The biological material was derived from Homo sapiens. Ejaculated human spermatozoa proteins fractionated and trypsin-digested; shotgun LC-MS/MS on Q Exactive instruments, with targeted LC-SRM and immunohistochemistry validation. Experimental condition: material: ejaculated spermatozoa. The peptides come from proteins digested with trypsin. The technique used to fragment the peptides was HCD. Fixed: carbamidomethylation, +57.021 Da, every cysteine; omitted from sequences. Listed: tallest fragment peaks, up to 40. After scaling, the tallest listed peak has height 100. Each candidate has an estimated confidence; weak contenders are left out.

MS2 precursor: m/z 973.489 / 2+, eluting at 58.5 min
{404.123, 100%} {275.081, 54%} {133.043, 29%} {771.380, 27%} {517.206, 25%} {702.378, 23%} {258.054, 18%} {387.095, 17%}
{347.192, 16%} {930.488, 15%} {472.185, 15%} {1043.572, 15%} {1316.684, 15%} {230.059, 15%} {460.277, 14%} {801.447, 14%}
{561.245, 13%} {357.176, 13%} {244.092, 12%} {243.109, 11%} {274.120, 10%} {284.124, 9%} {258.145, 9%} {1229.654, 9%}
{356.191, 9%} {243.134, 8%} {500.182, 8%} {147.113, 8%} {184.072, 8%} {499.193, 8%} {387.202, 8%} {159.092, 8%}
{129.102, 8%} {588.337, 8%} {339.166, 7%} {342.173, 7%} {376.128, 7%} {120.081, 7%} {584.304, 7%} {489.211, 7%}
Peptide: CNELLSWLEVNQLAEK
ID confidence: 0.99
Calculated mass: 1944.9615 Da
Matched intensity: 83%
From protein: Heat shock 70 kDa protein 1-like (HSPA1L, P34931)
Residues: 576-591
Organism: Homo sapiens
Precursor neutral mass: 1944.963 Da
Explained peaks: b3 at 404.12 | b2 at 275.08 | a1 at 133.04 | b4 at 517.21 | y6 at 702.38 | b2-NH3 at 258.05 | b3-NH3 at 387.10 | y3 at 347.19 | y8 at 930.49 | y9 at 1043.57 | y11 at 1316.68 | y4 at 460.28 | y7 at 801.45 | int. NEL at 357.18 | int. NE at 244.09 | int. NQ at 243.11 | int. SW at 274.12 | y2-H2O at 258.15 | y10 at 1229.65 | int. NQL at 356.19 | int. EL at 243.13 | b4-NH3 at 500.18 | y1 at 147.11 | b4-H2O at 499.19 | int. LSW at 387.20 | imm. W at 159.09 | y1-H2O at 129.10 | y5 at 588.34 | int. NEL-H2O at 339.17 | a3 at 376.13 | a4 at 489.21